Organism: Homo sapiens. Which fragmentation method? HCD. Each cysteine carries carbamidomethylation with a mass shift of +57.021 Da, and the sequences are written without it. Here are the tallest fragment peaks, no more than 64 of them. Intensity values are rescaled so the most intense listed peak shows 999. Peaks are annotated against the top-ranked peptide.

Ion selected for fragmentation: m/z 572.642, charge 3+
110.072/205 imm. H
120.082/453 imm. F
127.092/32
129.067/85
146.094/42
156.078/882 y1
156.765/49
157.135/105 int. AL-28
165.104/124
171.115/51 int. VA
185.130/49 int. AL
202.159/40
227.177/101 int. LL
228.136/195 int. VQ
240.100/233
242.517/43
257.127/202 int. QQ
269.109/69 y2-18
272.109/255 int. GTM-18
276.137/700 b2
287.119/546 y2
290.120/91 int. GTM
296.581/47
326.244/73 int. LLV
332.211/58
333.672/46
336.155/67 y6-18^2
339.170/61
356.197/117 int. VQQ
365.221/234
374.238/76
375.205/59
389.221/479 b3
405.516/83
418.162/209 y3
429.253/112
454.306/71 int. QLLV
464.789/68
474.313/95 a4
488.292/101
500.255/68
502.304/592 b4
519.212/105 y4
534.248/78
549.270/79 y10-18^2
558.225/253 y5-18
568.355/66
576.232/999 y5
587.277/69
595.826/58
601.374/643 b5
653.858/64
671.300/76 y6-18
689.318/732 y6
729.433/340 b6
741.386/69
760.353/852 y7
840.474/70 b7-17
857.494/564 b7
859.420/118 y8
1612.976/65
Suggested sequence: FQLLVQQVALGTMMH, almost certain, 99%
Chemical formula: C77H126N20O20S2; Bonds covered: 13 of 14; Protein match: Elongation factor Ts, mitochondrial (TSFM, P43897); Location: 134-148; Organism: Homo sapiens; Observed mass: 1714.904 Da